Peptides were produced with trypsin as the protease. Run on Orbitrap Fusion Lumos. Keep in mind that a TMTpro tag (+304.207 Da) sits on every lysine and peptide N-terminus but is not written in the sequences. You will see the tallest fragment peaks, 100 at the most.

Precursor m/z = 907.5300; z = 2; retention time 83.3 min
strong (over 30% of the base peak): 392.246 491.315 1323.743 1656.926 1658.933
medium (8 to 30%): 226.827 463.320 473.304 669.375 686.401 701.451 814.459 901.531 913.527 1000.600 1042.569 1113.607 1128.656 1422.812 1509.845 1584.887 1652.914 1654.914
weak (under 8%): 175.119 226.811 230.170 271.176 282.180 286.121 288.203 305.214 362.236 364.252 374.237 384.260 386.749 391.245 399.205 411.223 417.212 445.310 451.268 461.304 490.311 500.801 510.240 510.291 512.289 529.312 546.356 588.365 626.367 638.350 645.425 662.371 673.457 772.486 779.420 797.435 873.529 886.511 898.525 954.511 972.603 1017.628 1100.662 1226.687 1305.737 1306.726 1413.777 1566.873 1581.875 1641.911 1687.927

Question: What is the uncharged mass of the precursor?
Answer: 1813.045 Da; that is (m/z − 1.00728) times 2.

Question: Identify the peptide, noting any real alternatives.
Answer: SVPLAEVQPGMLLR
Chance of being right: 99%

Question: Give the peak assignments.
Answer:
ion	m/z
y12	1323.743
b2	491.315
b1	392.246
a2	463.320
y6	686.401
y8	913.527
y13	1422.812
y10	1113.607
b6	901.531
b2-H2O	473.304
b8	1128.656
y9	1042.569
y6-NH3	669.375
b7	1000.600
b4	701.451
y7	814.459
y1	175.119
b5	772.486
p-H2O++	898.525
y11	1226.687
cleaved tag	305.214
int. PLAE	411.223
int. PGML	399.205
int. PLAEVQ	638.350
a1	364.252
int. PLAEV	510.291
int. PGM	286.121
int. PGMLL	512.289
a4	673.457
y12-NH3	1306.726
y7-NH3	797.435
y2-NH3	271.176
y3-NH3	384.260
y12-H2O	1305.737
b11	1413.777
y2	288.203
int. PLA	282.180
y12++	662.371
a7	972.603
b3	588.365
a8	1100.662

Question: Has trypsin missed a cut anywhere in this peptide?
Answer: The peptide contains none.

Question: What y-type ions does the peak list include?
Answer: y1, y2, y6, y7, y8, y9, y10, y11, y12 and y13.

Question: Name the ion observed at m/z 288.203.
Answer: m/z 288.203 is due to y2, that is, the last 2 residues (LR), charge 1+.

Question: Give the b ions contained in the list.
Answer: b1, b2, b3, b4, b5, b6, b7, b8 and b11.